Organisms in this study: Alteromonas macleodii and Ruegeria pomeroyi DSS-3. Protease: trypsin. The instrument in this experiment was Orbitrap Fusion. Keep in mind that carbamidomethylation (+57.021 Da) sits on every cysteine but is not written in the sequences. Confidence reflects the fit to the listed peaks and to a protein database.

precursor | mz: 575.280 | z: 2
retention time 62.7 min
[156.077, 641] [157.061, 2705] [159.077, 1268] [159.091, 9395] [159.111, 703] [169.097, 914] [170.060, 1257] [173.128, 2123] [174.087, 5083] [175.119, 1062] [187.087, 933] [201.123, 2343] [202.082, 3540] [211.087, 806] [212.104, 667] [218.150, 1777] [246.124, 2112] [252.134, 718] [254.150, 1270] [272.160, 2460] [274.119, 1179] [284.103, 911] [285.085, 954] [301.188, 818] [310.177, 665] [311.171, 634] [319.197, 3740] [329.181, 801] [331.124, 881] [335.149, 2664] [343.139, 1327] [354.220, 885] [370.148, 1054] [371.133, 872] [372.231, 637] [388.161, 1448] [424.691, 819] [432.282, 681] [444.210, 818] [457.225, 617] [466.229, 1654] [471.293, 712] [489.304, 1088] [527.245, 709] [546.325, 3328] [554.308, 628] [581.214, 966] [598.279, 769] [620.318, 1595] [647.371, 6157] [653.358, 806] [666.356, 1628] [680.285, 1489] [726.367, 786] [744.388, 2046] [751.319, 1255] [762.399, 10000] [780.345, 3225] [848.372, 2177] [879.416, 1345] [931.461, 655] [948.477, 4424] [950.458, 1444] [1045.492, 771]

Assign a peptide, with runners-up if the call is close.
NSWDTGGLTAK
Assignment confidence: confident

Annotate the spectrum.
y8 762.399
imm. W 159.091
y7 647.371
a2 174.087
y9 948.477
y3 319.197
b2 202.082
y6 546.325
int. GLT 272.160
y2-NH3 201.123
int. SW-CO 246.124
y8-H2O 744.388
y2 218.150
y9-NH3++ 466.229
b3 388.161
int. GLT-H2O 254.150
int. TG 159.077
int. SW 274.119
y5 489.304
b3-H2O 370.148
int. DTGG 331.124
b3-NH3 371.133
y3-H2O 301.188
int. TGGL 329.181
y5-H2O 471.293
y4 432.282

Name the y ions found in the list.
y2, y3, y4, y5, y6, y7, y8 and y9.

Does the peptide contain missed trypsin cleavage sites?
Missed sites: 0.

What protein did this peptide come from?
Peptide/opine/nickel uptake family ABC transporter, periplasmic substrate-binding protein (SPO1543, Q5LT71, Ruegeria pomeroyi), residues 459 to 469.

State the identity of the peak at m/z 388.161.
Assignment for m/z 388.161: b3, i.e. the first 3 residues (NSW), charge 1+.